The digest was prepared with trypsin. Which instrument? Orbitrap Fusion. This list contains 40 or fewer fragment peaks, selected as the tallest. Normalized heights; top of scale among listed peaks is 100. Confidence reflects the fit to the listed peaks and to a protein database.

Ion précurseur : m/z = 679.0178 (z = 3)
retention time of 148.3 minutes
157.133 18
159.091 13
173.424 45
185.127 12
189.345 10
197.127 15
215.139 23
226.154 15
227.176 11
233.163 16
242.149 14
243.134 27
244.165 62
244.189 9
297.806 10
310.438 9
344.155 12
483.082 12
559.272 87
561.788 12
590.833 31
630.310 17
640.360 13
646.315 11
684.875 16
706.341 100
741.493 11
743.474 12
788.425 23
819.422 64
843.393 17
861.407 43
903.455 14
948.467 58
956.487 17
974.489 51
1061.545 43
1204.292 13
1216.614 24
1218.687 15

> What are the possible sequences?
* ALGFGTNAEILELFGEEPK | firm

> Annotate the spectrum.
157.13: a2+, 185.13: b2+, 215.14: internal-EI-CO, 226.15: y2-H2O+, 227.18: internal-IL, 242.15: b3+, 243.13: internal-EI, 244.17: y2+, 344.16: internal-GTNA, 559.27: y5+, 706.34: y6+, 819.42: y7+, 843.39: b9-H2O+, 861.41: b9+, 948.47: y8+, 956.49: b10-H2O+, 974.49: b10+, 1061.55: y9+, 1216.61: b12+

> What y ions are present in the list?
y2, y5, y6, y7, y8 and y9.

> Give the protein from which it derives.
DNA-directed RNA polymerase subunit beta (rpoB, A0ABV2FYX1, Enterocloster citroniae), residues 202 to 220; number of other genes with the same peptide: 1.

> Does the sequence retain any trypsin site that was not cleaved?
There are none.